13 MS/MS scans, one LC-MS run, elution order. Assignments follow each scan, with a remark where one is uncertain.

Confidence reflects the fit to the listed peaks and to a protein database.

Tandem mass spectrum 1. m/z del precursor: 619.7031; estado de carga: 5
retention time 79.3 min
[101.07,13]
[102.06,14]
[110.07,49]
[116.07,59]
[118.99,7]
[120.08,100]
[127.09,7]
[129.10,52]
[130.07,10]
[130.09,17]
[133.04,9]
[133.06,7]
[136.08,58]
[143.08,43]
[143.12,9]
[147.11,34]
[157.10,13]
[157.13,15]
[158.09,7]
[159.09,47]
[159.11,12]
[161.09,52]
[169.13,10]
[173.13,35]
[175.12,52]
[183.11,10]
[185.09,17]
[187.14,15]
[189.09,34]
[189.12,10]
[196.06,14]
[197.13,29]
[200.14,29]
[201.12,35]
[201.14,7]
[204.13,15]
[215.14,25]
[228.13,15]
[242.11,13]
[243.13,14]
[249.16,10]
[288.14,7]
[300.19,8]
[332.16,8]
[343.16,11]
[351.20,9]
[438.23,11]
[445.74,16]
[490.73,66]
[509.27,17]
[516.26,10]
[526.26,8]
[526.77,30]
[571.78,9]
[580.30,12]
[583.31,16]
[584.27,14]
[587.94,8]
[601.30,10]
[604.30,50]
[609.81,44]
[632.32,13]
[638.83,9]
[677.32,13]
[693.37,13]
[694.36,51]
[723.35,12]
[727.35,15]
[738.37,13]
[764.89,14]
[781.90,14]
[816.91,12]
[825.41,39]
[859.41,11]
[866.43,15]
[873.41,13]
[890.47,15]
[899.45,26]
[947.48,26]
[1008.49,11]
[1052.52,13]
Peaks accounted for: 101.07: immonium Q, 102.06: immonium E, 110.07: immonium H, 120.08: immonium F, 129.10: y1-18, 130.09: y1-17, 133.04: immonium C(cam), 136.08: immonium Y, 147.11: y1, 161.09: a2, 189.09: b2, 204.13: y2, 351.20: y3, 438.23: y4, 445.74: y9^2+, 509.27: y5, 580.30: y6, 677.32: y7-17, 694.36: y7, 890.47: y9
Ranking:
1. STLYC(cam)HYLLHC(cam)QEQKLEPVNAASFGK isolated at M+1	good, 85%
2. anything else	speculative, 15%
PTMs: carbamidomethylation on C5 and carbamidomethylation on C11; Molecular formula: C137H209N37O41S2; Calculated monoisotopic mass: 3092.4848 Da; Explained intensity: 34%; Organism: Mus musculus

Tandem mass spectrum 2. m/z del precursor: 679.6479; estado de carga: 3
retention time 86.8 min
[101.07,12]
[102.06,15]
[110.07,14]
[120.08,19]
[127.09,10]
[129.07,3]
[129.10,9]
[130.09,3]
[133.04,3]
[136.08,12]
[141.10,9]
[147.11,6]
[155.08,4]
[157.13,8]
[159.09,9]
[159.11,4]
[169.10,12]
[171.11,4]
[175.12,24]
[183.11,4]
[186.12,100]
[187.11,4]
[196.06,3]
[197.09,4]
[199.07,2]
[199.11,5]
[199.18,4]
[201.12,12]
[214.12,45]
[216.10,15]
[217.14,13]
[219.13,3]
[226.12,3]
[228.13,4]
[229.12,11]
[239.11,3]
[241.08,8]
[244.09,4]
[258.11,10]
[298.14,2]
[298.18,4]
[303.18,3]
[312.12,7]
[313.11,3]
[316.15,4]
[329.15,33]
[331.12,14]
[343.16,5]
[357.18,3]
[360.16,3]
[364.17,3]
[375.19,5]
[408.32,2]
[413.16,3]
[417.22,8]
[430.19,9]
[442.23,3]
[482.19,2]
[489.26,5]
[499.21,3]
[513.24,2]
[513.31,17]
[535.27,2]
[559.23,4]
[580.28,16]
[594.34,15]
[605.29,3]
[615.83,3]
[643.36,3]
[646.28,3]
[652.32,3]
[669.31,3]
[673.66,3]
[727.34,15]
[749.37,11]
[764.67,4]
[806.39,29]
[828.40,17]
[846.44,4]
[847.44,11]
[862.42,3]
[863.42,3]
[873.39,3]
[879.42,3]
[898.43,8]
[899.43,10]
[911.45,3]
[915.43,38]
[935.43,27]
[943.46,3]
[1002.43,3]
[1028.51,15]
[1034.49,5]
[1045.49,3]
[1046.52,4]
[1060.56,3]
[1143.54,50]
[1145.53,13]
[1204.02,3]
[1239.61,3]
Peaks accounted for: 101.07: immonium Q, 102.06: immonium E, 136.08: immonium Y, 159.09: immonium W, 175.12: y1, 199.07: b2-17, 216.10: b2, 298.14: int(VES-18), 303.18: y2, 313.11: b3-18, 316.15: int(VES), 331.12: b3, 343.16: int(QDV), 357.18: int(VQE), 375.19: y5^2+, 413.16: b4-17, 430.19: b4, 489.26: y3, 559.23: b5, 646.28: b6, 652.32: y4, 749.37: y5, 806.39: y6, 873.39: b8, 935.43: y7, 1002.43: b9, 1034.49: y8, 1145.53: y9-18
Ranking:
1. SQDVESVQEVEGPYWQR isolated at M+1	firm, 99%
PTMs: none; Molecular formula: C88H130N24O32; Calculated monoisotopic mass: 2034.9283 Da; Explained intensity: 26%; Organism: Mus musculus

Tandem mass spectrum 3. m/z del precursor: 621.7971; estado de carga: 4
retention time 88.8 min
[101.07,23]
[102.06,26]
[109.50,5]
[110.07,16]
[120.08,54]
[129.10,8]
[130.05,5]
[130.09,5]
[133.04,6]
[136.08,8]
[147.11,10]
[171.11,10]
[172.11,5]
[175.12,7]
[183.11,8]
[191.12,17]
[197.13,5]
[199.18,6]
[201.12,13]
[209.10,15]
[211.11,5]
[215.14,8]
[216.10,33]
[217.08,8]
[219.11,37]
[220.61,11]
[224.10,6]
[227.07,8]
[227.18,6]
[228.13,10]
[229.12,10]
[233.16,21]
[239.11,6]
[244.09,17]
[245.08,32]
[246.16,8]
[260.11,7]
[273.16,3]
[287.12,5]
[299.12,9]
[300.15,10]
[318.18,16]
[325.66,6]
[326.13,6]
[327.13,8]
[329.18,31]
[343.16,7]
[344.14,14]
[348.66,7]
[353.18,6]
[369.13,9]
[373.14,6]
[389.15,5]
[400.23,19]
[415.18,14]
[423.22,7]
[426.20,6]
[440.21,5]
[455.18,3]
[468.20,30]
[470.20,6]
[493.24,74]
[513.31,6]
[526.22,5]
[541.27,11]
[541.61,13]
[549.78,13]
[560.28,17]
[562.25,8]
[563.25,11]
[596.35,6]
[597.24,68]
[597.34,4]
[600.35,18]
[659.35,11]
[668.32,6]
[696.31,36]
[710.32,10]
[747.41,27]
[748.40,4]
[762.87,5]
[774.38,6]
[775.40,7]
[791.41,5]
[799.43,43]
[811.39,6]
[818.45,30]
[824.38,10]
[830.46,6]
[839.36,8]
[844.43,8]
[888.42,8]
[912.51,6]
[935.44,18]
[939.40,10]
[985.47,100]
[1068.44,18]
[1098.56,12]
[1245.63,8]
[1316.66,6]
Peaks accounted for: 101.07: immonium Q, 102.06: immonium E, 110.07: immonium H, 120.08: immonium F, 129.10: y1-18, 130.09: y1-17, 133.04: immonium C(cam), 147.11: y1, 171.11: int(VA), 191.12: int(AF-28), 201.12: int(VE-28), 209.10: b2, 211.11: int(VE-18), 216.10: int(QD-28), 217.08: int(DE-28), 219.11: int(AF), 227.07: int(DE-18), 228.13: int(VQ), 229.12: int(VE), 244.09: int(QD), 245.08: int(DE), 299.12: b5^2+, 300.15: int(EVA), 318.18: int(VAF), 326.13: int(DEV-18), 327.13: int(PND), 343.16: int(VQD), 344.14: int(DEV), 348.66: b6^2+, 369.13: b3, 373.14: int(QDE), 389.15: int(C(cam)VE), 415.18: int(DEVA), 423.22: y3, 426.20: int(PNDV), 440.21: a4, 468.20: b4, 470.20: b8^2+, 493.24: y8^2+, 541.27: y9-17^2+, 549.78: y9^2+, 560.28: y4, 563.25: int(PNDVH), 597.24: b5, 659.35: y5, 668.32: a6, 696.31: b6, 774.38: y6, 824.38: b7, 888.42: y7, 939.40: b8, 985.47: y8, 1068.44: b9, 1098.56: y9, 1245.63: y10, 1316.66: y11
Ranking:
1. HAC(cam)VEVQDEVAFIPNDVHFEK isolated at M+1	firm, 99%
PTMs: carbamidomethylation on C3; Molecular formula: C110H163N29O35S; Calculated monoisotopic mass: 2482.1587 Da; Explained intensity: 68%; Organism: Mus musculus

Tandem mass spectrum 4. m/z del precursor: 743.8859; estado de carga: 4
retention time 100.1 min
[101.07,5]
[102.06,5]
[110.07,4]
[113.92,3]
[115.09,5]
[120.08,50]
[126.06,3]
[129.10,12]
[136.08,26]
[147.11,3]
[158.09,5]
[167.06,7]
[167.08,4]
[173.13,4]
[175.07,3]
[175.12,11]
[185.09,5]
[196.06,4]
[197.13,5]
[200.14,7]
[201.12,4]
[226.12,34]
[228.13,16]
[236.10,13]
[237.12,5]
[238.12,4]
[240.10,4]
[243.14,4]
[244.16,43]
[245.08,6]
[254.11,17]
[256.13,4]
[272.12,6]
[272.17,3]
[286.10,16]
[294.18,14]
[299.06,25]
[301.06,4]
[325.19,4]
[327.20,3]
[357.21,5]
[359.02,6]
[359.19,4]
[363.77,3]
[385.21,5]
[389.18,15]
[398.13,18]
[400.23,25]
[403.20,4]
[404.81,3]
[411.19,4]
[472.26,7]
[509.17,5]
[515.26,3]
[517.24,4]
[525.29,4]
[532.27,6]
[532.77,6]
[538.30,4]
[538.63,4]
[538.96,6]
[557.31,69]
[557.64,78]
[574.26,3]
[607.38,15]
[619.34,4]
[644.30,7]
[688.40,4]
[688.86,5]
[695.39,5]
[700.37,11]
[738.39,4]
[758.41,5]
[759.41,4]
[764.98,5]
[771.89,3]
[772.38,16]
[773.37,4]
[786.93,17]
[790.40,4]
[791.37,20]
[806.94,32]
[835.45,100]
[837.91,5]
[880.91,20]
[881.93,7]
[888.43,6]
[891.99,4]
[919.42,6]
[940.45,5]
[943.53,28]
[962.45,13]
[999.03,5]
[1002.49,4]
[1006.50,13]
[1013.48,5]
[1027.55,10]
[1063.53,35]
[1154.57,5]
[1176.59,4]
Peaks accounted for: 101.07: a2, 102.06: immonium E, 110.07: immonium H, 120.08: immonium F, 136.08: immonium Y, 158.09: y1-17, 175.12: y1, 226.12: b3, 238.12: int(PSA-18), 254.11: int(PSS-18), 256.13: int(PSA), 272.12: int(PSS), 272.17: y2, 294.18: int(PPV), 385.21: int(PSSL), 389.18: int(PQY), 400.23: y3, 403.20: int(PSAF), 515.26: y4, 517.24: b5, 532.27: y8^2+, 532.77: y8^2+ isotope, 557.31: y14^3+, 557.64: y14^3+ isotope, 607.38: int(PPVSLL), 644.30: int(PQYPSA), 688.86: y11^2+, 700.37: y5, 738.39: y12^2+, 786.93: y13^2+, 835.45: y14^2+, 891.99: y15^2+, 919.42: b9, 1027.55: y18^2+, 1063.53: y8
Ranking:
1. GAPQYPSAFPSSLPPVSLLPHEK(cam)DQPR	fair, 75%
2. GAPQYPSAFPSSLPPVSLLPH(cam)EKDQPR	speculative, 10%
3. anything else	speculative, 15%
Organism: Mus musculus

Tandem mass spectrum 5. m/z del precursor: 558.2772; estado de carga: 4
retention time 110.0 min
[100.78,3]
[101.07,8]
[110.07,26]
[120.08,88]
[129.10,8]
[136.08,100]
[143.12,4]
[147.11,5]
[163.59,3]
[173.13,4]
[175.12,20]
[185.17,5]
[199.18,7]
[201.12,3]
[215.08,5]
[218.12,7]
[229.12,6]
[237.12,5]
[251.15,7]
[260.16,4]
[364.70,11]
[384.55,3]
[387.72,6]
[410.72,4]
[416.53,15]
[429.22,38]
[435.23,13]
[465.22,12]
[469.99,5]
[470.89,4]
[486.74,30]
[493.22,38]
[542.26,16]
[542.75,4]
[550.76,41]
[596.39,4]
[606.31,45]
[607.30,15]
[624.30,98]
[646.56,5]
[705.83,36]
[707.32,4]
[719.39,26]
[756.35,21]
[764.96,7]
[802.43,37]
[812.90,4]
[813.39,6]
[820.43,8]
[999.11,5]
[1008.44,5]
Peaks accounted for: 101.07: immonium Q, 110.07: immonium H, 120.08: immonium F, 136.08: immonium Y, 175.12: y1, 215.08: a2, 218.12: y3^2+, 251.15: int(LH), 364.70: y5^2+, 410.72: b7^2+, 416.53: y9^3+, 429.22: y6^2+, 435.23: y3, 465.22: a4, 470.89: y10^3+, 486.74: y7^2+, 493.22: b4, 542.26: y8-17^2+, 550.76: y8^2+, 606.31: b5, 624.30: y9^2+, 705.83: y10^2+, 719.39: b6, 756.35: y11^2+, 802.43: b7-18, 812.90: y12^2+, 820.43: b7
Ranking:
1. C(pyrocam)VLHLLTYFQDERHPYR	fair, 70%
2. anything else	speculative, 30%

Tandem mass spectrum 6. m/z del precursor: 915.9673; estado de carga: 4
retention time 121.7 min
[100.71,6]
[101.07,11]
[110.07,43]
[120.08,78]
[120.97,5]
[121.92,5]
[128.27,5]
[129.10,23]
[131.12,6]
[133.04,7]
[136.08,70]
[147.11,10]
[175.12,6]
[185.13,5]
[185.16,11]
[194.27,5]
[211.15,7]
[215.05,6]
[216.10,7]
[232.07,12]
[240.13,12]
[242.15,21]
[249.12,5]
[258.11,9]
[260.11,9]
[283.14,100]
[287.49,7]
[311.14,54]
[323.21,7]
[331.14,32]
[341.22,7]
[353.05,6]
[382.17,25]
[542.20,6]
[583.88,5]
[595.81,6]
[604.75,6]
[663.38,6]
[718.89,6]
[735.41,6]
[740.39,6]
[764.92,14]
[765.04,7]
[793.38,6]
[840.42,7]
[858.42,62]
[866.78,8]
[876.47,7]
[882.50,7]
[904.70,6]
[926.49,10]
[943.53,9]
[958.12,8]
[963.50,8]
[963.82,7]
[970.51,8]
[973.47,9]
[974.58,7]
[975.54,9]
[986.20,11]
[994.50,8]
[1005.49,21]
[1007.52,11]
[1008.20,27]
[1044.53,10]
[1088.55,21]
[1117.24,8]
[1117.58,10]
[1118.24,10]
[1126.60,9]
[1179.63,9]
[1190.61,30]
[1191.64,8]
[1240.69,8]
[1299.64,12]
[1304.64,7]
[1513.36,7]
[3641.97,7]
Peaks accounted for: 101.07: immonium Q, 110.07: immonium H, 120.08: immonium F, 129.10: y1-18, 133.04: immonium C(cam), 136.08: immonium Y, 147.11: y1, 185.13: int(AL), 216.10: int(TN), 232.07: int(AC(cam)), 242.15: int(LQ), 258.11: int(QE), 260.11: int(C(cam)V), 283.14: a2, 311.14: b2, 331.14: int(AC(cam)V), 382.17: b3, 542.20: b4, 595.81: y10^2+, 943.53: y17-64^2+, 975.54: y17^2+, 994.50: y8, 1117.24: y29^3+, 1179.63: y21^2+, 1190.61: y10
Ranking:
1. FYAC(cam)VLQYQEALSHPLALHLN(deam)PVTNM(ox)VC(cam)LLK isolated at M+1	tentative, 55%
2. FYAC(cam)VLQYQEALSHPLALHLNPVTNM(ox)VC(cam)LLK isolated at M+2	speculative, 25%
3. anything else	speculative, 20%
Organism: Mus musculus

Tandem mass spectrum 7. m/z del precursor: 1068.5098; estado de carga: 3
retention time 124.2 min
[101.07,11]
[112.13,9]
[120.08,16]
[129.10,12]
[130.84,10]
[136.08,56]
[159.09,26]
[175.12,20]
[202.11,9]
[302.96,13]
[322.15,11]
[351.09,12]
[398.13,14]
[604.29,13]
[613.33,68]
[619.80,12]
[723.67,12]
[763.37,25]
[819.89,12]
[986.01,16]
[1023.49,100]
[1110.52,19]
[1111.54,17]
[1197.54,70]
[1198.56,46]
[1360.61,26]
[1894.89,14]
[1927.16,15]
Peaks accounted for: 101.07: immonium Q, 120.08: immonium F, 136.08: immonium Y, 159.09: immonium W, 175.12: y1, 763.37: y6, 819.89: b14-17^2+, 1023.49: y8, 1110.52: y9, 1197.54: y10, 1360.61: y11
Ranking:
1. YPSVIEFGKYEIQTWYSSPYPQEYAR isolated at M+2	tentative, 55%
2. anything else	tentative, 45%

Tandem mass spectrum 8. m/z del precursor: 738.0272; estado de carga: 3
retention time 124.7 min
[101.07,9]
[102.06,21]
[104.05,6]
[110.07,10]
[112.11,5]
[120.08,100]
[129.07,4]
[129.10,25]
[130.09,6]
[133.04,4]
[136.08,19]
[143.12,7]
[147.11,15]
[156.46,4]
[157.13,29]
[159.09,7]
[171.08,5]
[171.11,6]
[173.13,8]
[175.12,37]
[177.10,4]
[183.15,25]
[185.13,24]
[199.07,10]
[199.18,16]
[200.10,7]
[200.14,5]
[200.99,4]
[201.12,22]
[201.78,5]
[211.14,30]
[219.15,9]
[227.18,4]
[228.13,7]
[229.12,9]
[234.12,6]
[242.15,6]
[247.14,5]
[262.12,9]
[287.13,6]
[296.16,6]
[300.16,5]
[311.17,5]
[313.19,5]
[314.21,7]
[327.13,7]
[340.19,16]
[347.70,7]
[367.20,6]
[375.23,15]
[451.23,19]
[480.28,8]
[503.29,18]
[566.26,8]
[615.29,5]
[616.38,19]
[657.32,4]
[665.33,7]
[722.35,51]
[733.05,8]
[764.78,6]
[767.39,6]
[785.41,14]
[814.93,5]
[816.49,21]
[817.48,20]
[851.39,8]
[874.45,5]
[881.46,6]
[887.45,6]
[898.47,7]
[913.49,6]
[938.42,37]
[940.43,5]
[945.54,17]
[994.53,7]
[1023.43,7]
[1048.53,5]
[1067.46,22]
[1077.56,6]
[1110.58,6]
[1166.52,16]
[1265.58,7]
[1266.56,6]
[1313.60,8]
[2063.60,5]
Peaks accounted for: 101.07: a1, 102.06: immonium E, 120.08: immonium F, 133.04: immonium C(cam), 175.12: y1, 242.15: b2, 287.13: y2-17, 296.16: b3-17, 313.19: b3, 367.20: b4-17, 451.23: y3, 480.28: b5-17, 566.26: y4, 665.33: y5, 722.35: y6, 767.39: b8-18, 785.41: b8, 851.39: y7, 881.46: b9-17, 898.47: b9, 938.42: y8, 1067.46: y9, 1166.52: y10, 1313.60: y11
Ranking:
1. QLAALAC(cam)GLFVESEGVDFER isolated at M+1	firm, 99%
PTMs: carbamidomethylation on C7; Molecular formula: C97H151N25O32S; Calculated monoisotopic mass: 2210.0678 Da; Explained intensity: 41%; Organism: Mus musculus

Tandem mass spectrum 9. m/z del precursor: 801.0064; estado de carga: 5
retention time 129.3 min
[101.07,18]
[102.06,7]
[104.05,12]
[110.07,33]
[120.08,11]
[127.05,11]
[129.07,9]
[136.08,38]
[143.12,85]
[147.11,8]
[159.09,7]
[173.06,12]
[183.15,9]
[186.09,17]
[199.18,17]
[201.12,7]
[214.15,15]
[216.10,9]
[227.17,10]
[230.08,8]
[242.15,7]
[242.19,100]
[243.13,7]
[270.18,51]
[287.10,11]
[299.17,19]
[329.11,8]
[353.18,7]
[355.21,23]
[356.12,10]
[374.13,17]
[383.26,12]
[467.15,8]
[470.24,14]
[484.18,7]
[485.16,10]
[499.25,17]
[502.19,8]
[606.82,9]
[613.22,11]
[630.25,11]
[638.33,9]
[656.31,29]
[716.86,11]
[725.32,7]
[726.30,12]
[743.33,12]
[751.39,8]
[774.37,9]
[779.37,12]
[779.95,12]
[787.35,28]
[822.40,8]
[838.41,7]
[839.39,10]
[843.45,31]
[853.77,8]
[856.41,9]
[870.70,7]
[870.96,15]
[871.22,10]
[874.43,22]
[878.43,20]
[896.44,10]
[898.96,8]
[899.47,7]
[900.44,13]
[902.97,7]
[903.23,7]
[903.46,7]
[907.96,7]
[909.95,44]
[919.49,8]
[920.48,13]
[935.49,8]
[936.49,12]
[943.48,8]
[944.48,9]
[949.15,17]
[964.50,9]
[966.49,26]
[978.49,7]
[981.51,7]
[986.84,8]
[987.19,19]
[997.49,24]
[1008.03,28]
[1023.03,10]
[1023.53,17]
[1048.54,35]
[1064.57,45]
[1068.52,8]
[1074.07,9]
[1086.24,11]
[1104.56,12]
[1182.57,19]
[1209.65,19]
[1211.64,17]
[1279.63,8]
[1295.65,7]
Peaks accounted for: 101.07: immonium Q, 104.05: immonium M, 110.07: immonium H, 136.08: immonium Y, 147.11: y1, 159.09: immonium W, 173.06: b2, 186.09: int(GQ), 199.18: int(IL-28), 201.12: y2-17, 214.15: int(QI-28), 216.10: int(SQ), 227.17: int(IL), 230.08: int(DN), 242.15: int(QI), 287.10: b3, 299.17: int(LGQ), 355.21: y3, 356.12: b4-18, 374.13: b4, 470.24: y4, 484.18: b5-18, 485.16: b5-17, 499.25: y8^2+, 502.19: b5, 613.22: b6-17, 630.25: b6, 656.31: y5, 716.86: y12^2+, 725.32: b7-18, 726.30: b7-17, 743.33: b7, 774.37: y13^2+, 787.35: y6, 822.40: y14-17^2+, 838.41: b8-18, 839.39: b8-17, 856.41: b8, 874.43: y15^2+, 896.44: b17^2+, 900.44: y7, 909.95: y16^2+, 949.15: y25^3+, 966.49: y17^2+, 986.84: y26^3+, 987.19: y26^3+ isotope, 997.49: y8, 1023.03: y18^2+, 1023.53: y18^2+ isotope, 1048.54: y28^3+, 1068.52: y9, 1086.24: y29^3+, 1104.56: y19^2+, 1182.57: y10, 1279.63: y22^2+, 1295.65: y11
Ranking:
1. GDNSQQILGQLSSLHNVYLIASIDHLNAPLMWDHAK isolated at M+2	tentative, 60%
2. GDNSQQILGQLSSLHN(deam)VYLIASIDHLNAPLMWDHAK isolated at M+1	speculative, 30%
3. GDNSQQILGQ(deam)LSSLHNVYLIASIDHLNAPLMWDHAK isolated at M+1	speculative, 10%
Organism: Mus musculus

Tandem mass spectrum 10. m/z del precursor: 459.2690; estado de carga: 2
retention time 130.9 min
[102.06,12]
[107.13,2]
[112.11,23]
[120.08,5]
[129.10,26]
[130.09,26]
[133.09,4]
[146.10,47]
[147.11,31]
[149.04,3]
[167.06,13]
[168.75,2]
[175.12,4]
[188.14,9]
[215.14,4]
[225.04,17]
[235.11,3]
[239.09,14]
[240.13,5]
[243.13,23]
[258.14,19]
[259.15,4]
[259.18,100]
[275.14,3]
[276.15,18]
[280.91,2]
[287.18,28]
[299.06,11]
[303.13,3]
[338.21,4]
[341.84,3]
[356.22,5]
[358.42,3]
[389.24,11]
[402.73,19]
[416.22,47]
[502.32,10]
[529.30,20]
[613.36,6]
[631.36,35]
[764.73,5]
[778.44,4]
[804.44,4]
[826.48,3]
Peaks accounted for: 102.06: immonium E, 112.11: a1, 120.08: immonium F, 129.10: y1-18, 130.09: y1-17, 147.11: y1, 215.14: int(EL-28), 243.13: int(EL), 258.14: y2-18, 259.18: a2, 276.15: y2, 287.18: b2, 338.21: int(ELL-18), 356.22: int(ELL), 389.24: y3, 416.22: b3, 502.32: y4, 529.30: b4, 613.36: y5-18, 631.36: y5, 778.44: y6
Ranking:
1. (+26)-LFELLEK	fair, 75%
2. (+26)-IFEILEK	speculative, 10%

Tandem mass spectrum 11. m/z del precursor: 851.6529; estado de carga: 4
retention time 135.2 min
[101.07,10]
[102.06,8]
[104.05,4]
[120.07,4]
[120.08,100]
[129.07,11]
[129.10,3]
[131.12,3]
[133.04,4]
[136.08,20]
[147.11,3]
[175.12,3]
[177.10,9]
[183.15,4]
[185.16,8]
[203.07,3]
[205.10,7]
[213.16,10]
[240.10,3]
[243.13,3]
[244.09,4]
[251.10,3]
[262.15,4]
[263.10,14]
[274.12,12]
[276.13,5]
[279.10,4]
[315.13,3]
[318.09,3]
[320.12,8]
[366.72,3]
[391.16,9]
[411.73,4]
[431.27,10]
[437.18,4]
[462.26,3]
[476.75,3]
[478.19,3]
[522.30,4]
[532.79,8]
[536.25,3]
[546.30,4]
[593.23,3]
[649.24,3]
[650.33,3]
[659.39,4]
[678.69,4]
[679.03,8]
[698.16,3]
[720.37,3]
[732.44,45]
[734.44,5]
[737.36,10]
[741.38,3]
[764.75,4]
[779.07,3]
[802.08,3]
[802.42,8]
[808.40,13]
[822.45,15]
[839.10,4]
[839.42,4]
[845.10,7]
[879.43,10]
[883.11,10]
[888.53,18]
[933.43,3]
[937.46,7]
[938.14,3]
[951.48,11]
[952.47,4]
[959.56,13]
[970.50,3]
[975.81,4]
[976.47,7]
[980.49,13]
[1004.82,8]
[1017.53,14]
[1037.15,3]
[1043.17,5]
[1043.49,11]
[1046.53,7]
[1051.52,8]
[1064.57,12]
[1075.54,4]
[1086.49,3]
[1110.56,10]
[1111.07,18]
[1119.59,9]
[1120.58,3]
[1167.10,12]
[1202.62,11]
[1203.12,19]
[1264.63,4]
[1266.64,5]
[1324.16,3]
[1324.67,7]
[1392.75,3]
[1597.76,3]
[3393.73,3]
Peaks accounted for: 101.07: a2, 102.06: immonium E, 120.08: immonium F, 129.07: b2, 136.08: immonium Y, 175.12: y1, 177.10: int(GF-28), 203.07: int(DS), 205.10: int(GF), 243.13: int(LE), 244.09: int(DQ), 251.10: int(DY-28), 263.10: int(FD), 276.13: b3, 279.10: int(DY), 315.13: int(DQA), 318.09: int(DSD), 320.12: int(GFD), 391.16: b4, 411.73: y6^2+, 431.27: y3, 478.19: b5, 532.79: y8^2+, 546.30: y4, 593.23: b6, 659.39: y5, 678.69: y16^3+, 679.03: y16^3+ isotope, 802.08: y20^3+, 802.42: y20^3+ isotope, 822.45: y6, 883.11: y22^3+, 937.46: y23^3+, 951.48: y7, 952.47: y15-17^2+, 975.81: y24^3+, 1004.82: y25^3+, 1017.53: y16^2+, 1043.17: y26^3+, 1064.57: y8, 1110.56: y18^2+, 1111.07: y18^2+ isotope, 1167.10: y19^2+, 1202.62: y20^2+, 1203.12: y20^2+ isotope, 1266.64: y21^2+, 1324.16: y22^2+, 1392.75: y11
Ranking:
1. AGFDSDYDQALADIRENEQSLLEYLDKQR isolated at M+1	fair, 80%
2. AGFDSDYDQ(deam)ALADIRENEQSLLEYLDKQR	speculative, 10%
3. anything else	speculative, 10%
Organism: Mus musculus

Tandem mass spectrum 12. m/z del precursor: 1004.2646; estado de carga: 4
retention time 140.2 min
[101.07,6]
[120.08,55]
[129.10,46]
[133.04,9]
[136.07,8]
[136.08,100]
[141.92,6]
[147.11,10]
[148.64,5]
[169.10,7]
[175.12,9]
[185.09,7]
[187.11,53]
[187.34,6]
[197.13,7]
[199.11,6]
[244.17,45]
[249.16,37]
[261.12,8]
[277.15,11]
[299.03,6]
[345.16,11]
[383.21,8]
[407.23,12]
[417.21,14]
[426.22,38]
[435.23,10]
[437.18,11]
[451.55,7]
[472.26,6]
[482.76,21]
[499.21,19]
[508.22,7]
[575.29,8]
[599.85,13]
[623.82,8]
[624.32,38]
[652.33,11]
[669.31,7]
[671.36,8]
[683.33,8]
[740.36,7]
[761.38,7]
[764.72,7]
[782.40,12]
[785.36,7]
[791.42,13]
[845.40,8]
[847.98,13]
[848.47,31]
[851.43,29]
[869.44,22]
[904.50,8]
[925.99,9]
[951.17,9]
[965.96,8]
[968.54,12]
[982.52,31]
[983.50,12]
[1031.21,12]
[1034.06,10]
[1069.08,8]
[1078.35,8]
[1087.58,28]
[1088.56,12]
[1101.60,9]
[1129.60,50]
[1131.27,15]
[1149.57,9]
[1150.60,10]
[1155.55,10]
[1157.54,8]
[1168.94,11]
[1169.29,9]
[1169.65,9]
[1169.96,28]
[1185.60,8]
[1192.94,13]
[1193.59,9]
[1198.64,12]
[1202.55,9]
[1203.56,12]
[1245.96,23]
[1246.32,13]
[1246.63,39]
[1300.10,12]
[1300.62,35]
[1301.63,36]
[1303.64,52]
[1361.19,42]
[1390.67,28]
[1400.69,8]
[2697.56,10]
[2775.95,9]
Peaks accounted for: 101.07: immonium Q, 133.04: immonium C(cam), 136.08: immonium Y, 175.12: y1, 249.16: a2, 277.15: b2, 345.16: int(C(cam)AL), 437.18: b3, 508.22: b4, 791.42: y15^2+, 847.98: y16^2+, 848.47: y9-17, 904.50: y17^2+, 965.96: b18-17^2+, 968.54: y18^2+, 1087.58: y31^3+, 1131.27: y32^3+, 1168.94: y33^3+, 1245.96: y35^3+, 1361.19: y25^2+
Ranking:
1. LYC(cam)ALMGIAGLKPTEEEAEQLLQLMTSRPPATPAGVR isolated at M+2	good, 90%
PTMs: carbamidomethylation on C3; Molecular formula: C175H291N47O54S3; Calculated monoisotopic mass: 4011.0632 Da; Explained intensity: 26%; Organism: Mus musculus

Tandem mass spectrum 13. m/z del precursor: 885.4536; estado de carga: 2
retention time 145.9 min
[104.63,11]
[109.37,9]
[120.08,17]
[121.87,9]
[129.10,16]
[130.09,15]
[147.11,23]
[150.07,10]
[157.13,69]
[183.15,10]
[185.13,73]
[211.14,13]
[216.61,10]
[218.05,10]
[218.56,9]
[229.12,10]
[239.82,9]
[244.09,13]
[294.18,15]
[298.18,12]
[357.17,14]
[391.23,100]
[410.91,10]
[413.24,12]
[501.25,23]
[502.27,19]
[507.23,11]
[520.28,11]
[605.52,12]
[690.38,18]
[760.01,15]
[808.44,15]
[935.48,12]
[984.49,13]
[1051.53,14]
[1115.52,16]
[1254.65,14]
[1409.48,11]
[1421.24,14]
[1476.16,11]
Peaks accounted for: 120.08: immonium F, 129.10: y1-18, 130.09: y1-17, 147.11: y1, 157.13: a2, 185.13: b2, 229.12: int(ID), 244.09: int(DQ), 294.18: y2, 357.17: int(IDQ), 391.23: y3, 413.24: b4, 502.27: y4-18, 520.28: y4, 690.38: y6, 984.49: y8, 1115.52: y9
Ranking:
1. AIIDQLMM(ox)FGIEPFK isolated at M+1	good, 95%
PTMs: oxidation on M8; Molecular formula: C82H129N17O22S2; Calculated monoisotopic mass: 1767.8940 Da; Explained intensity: 62%; Organism: Mus musculus

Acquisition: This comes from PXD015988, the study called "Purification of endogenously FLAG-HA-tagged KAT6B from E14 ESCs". Derived from Mus musculus. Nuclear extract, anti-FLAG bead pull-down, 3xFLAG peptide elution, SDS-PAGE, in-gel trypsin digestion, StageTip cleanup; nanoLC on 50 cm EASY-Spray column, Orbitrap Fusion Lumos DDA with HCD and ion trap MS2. Enzyme: trypsin. Instrument used: Orbitrap Fusion Lumos. Fragmentation used: HCD.